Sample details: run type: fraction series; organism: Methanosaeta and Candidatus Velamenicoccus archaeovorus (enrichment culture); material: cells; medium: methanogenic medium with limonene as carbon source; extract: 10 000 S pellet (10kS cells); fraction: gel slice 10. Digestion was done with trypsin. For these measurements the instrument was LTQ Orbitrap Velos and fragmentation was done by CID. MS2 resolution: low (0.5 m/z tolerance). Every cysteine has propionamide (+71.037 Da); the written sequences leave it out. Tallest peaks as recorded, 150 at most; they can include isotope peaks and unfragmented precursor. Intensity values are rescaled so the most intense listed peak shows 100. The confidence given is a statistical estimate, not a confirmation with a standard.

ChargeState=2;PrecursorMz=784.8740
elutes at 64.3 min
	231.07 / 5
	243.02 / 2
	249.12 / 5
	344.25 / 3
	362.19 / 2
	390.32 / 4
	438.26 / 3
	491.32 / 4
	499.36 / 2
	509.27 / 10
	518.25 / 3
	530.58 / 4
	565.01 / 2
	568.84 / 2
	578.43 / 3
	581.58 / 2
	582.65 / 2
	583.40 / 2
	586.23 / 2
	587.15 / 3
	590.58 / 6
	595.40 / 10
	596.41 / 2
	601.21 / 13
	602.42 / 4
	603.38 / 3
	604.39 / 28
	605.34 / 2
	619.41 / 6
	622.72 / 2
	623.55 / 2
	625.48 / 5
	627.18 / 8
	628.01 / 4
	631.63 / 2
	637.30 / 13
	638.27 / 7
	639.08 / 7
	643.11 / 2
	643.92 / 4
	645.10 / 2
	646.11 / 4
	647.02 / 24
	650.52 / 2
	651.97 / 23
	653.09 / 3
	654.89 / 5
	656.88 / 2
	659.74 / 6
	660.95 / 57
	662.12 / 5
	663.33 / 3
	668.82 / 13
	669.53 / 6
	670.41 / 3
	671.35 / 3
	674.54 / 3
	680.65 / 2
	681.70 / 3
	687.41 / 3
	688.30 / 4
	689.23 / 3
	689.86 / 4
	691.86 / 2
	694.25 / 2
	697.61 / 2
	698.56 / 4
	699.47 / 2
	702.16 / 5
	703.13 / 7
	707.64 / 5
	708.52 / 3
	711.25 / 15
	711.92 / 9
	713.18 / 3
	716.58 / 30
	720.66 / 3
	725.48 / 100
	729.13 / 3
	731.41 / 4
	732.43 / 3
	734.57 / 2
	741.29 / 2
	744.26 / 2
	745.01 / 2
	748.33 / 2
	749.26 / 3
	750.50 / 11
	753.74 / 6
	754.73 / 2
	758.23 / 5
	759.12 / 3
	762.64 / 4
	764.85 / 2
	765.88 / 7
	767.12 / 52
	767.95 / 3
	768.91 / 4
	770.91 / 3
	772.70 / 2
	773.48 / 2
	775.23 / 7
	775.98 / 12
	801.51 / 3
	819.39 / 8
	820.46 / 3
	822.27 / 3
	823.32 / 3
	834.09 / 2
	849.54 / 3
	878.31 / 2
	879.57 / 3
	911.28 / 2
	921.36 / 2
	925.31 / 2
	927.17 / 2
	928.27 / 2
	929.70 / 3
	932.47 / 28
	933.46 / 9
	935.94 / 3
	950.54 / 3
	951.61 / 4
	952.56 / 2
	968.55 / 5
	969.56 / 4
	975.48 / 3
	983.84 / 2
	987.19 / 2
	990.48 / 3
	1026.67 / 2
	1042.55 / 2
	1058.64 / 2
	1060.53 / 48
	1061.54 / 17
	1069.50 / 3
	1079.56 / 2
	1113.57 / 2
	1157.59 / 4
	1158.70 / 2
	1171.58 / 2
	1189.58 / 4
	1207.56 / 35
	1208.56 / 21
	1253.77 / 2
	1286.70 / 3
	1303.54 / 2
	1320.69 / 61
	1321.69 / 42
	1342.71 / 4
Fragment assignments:
b13(2+)	725.48
b12	1320.69
b12(2+)	660.95
b10	1060.53
b12 M+1	1321.69
b11	1207.56
b9	932.47
b11(2+)	604.39
b12-H2O(2+)	651.97
b11 M+1	1208.56
b10 M+1	1061.54
y5	637.30
b6	601.21
parent-H2O(2+)	775.98
y6	750.50
y4	509.27
b9 M+1	933.46
b8	819.39
y5 M+1	638.27
y8	968.55
y2	249.12
b7	688.30
y8 M+1	969.56
b11-H2O	1189.58
b8 M+1	820.46
y3-H2O	344.25
b5	438.26
y10-NH3	1171.58
y3	362.19
y9-H2O	1113.57
b10-H2O	1042.55
Match: AHTAGYSMLQFIET
Estimated confidence: 0.99
Alternatives: none close
Elemental formula: C70H105N17O22S
Precursor error: -0.4 ppm
Matched intensity: 53%
Bonds covered: 9 of 13
Observed mass: 1567.733 Da
Specificity: one end was not made by the enzyme
Order taken from the database: A1-G5